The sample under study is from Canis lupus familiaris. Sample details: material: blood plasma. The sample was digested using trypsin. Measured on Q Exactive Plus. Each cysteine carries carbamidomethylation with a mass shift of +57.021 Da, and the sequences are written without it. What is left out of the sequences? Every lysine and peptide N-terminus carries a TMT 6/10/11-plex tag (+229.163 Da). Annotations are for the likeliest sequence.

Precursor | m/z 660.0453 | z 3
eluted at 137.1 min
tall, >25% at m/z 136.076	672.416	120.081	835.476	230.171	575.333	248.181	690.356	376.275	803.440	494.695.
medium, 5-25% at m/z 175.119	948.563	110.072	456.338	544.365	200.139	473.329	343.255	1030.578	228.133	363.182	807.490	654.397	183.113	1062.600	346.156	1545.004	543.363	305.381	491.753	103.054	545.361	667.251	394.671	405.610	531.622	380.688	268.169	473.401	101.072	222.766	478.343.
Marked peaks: 136.076: imm(Y) | 175.119: y1 | 200.139: int. IN-CO | 228.133: int. IN | 230.171: tag ion | 343.255: b1 | 346.156: y3-NH3 | 363.182: y3 | 456.338: b2 | 543.363: b3 | 575.333: y5 | 654.397: b4-H2O | 672.416: b4 | 690.356: y6 | 803.440: y7 | 835.476: b5 | 948.563: b6 | 1030.578: y9 | 1062.600: b7
Putative peptide: LLSEYINIIDVLGMR
How sure: 99%
Mods: only the fixed ones | Calculated mass: 1977.1172 Da | Precursor error: -1.6 ppm | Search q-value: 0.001 | Protein match: Apolipoprotein B (APOB, A0A8I3S4D1) | Position in protein: 2024-2038 | Protein's organism: Canis lupus | Precursor neutral mass: 1977.114 Da | Stretches of unproven order: V11-L12, G13-M14